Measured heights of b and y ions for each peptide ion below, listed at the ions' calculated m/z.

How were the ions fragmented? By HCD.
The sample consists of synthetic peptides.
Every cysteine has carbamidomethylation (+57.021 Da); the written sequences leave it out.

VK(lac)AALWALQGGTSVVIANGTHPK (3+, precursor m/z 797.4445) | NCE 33
147.113 188 y(1)
244.166 543 y(2)
300.192 960 b(2)
327.172 63 y(6)++
371.229 569 b(3)
381.224 164 y(3)
442.266 235 b(4)
539.294 167 y(5)
555.350 210 b(5)
555.819 76 b(10)++
653.337 385 y(6)
669.362 111 y(14)++
724.374 972 y(7)
741.429 292 b(6)
812.466 675 b(7)
825.452 90 y(17)++
837.458 910 y(8)
918.492 171 y(18)++
925.551 187 b(8)
936.526 925 y(9)
1035.595 377 y(10)
1053.609 96 b(9)
1122.610 386 b(22)++
1122.627 386 y(11)
1223.674 226 y(12)
1280.696 295 y(13)
1337.717 999 y(14)
1465.776 228 y(15)

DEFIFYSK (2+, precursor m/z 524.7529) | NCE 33
147.113 498 y(1)
234.145 620 y(2)
245.077 999 b(2)
392.145 235 b(3)
397.208 846 y(3)
544.277 920 y(4)
657.361 570 y(5)
804.429 578 y(6)

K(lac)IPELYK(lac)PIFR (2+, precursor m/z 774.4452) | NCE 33
175.119 52 y(1)
314.207 71 b(2)
322.187 10 y(2)
366.724 5 y(5)++
411.260 8 b(3)
435.271 6 y(3)
448.255 9 y(6)++
504.797 12 y(7)++
532.324 198 y(4)
540.303 12 b(4)
617.845 143 y(9)++
653.387 4 b(5)
674.387 3 y(10)++
732.440 122 y(5)
895.504 219 y(6)
1008.588 289 y(7)
1137.630 113 y(8)
1226.703 7 b(9)
1234.683 999 y(9)
1347.767 8 y(10)

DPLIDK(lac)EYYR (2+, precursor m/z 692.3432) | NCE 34
175.119 447 y(1)
213.087 368 b(2)
326.171 474 b(3)
338.182 116 y(2)
439.255 57 b(4)
501.246 110 y(3)
554.282 17 b(5)
630.288 104 y(4)
634.830 19 y(9)++
830.404 387 y(5)
945.431 999 y(6)
1058.515 711 y(7)
1171.599 247 y(8)

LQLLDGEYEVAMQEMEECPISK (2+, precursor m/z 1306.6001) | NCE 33
147.113 138 y(1)
234.145 276 y(2)
242.150 999 b(2)
355.234 366 b(3)
444.282 540 y(4)
583.345 104 b(5)
604.312 306 y(5)
733.355 190 y(6)
862.398 192 y(7)
993.438 194 y(8)
1250.539 127 y(10)
1381.580 189 y(11)
1452.617 366 y(12)
1551.685 136 y(13)
1680.728 89 y(14)
1843.791 112 y(15)

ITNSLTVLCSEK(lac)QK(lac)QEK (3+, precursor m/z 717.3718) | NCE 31
147.113 823 y(1)
215.139 931 b(2)
276.155 564 y(2)
329.182 427 b(3)
366.698 40 y(5)++
404.214 336 y(3)
416.214 829 b(4)
466.756 126 y(6)++
529.298 215 b(5)
531.277 167 y(7)++
574.793 52 y(8)++
604.330 915 y(4)
654.809 218 y(9)++
709.863 451 b(12)++
711.351 100 y(10)++
729.414 245 b(7)
732.389 760 y(5)
760.885 760 y(11)++
867.951 36 y(13)++
932.505 999 y(6)
1061.547 332 y(7)
1148.579 879 y(8)
1421.694 101 y(10)

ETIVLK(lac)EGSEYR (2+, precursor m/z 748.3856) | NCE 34
175.119 120 y(1)
231.098 239 b(2)
338.182 238 y(2)
344.182 281 b(3)
443.250 163 b(4)
467.225 43 y(3)
470.722 38 y(7)++
527.264 35 y(8)++
554.257 58 y(4)
556.334 15 b(5)
576.798 6 y(9)++
611.278 445 y(5)
740.321 610 y(6)
940.437 838 y(7)
1053.521 999 y(8)
1152.589 577 y(9)
1265.674 96 y(10)

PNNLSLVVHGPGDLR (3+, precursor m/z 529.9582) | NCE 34
175.119 426 y(1)
212.103 227 b(2)
288.203 999 y(2)
326.146 165 b(3)
376.196 241 y(7)++
425.730 65 y(8)++
439.230 86 b(4)
526.262 41 b(5)
531.806 29 y(10)++
557.304 151 y(5)
575.322 110 y(11)++
614.326 531 y(6)
639.346 30 b(6)
650.836 20 b(13)++
688.886 50 y(13)++
738.414 35 b(7)
745.907 40 y(14)++
751.385 390 y(7)
837.483 20 b(8)
850.453 211 y(8)
949.521 107 y(9)
1062.605 33 y(10)
1149.637 118 y(11)

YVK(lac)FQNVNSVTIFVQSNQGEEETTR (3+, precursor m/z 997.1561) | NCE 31
175.119 232 y(1)
263.139 126 b(2)
276.167 54 y(2)
377.214 187 y(3)
426.716 74 b(6)++
463.255 525 b(3)
475.215 46 y(8)++
476.250 239 b(7)++
506.257 292 y(4)
532.236 27 y(9)++
533.272 36 b(8)++
576.788 94 b(9)++
610.324 116 b(4)
635.299 307 y(5)
676.846 92 b(11)++
733.388 26 b(12)++
738.382 201 b(5)
764.342 95 y(6)
821.364 692 y(7)
852.425 90 b(6)
919.450 31 y(16)++
949.422 108 y(8)
951.493 157 b(7)
1063.465 591 y(9)
1065.536 144 b(8)
1150.497 792 y(10)
1152.568 163 b(9)
1190.572 24 y(21)++
1251.637 79 b(10)
1278.556 999 y(11)
1377.624 420 y(12)
1465.769 18 b(12)
1524.693 208 y(13)
1637.777 31 y(14)

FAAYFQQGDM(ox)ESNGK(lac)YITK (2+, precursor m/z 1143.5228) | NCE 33
147.113 257 y(1)
219.113 701 b(2)
248.160 202 y(2)
290.150 999 b(3)
524.308 305 y(4)
1111.563 359 y(9)
1430.647 279 y(12)

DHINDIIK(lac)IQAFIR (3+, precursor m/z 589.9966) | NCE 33
175.119 316 y(1)
218.139 27 y(3)++
253.093 246 b(2)
288.203 96 y(2)
366.177 242 b(3)
435.271 175 y(3)
480.220 117 b(4)
506.309 569 y(4)
595.247 739 b(5)
634.367 923 y(5)
708.331 783 b(6)
747.451 999 y(6)
821.415 609 b(7)
947.567 541 y(7)
1021.531 214 b(8)
1060.651 122 y(8)
1134.615 30 b(9)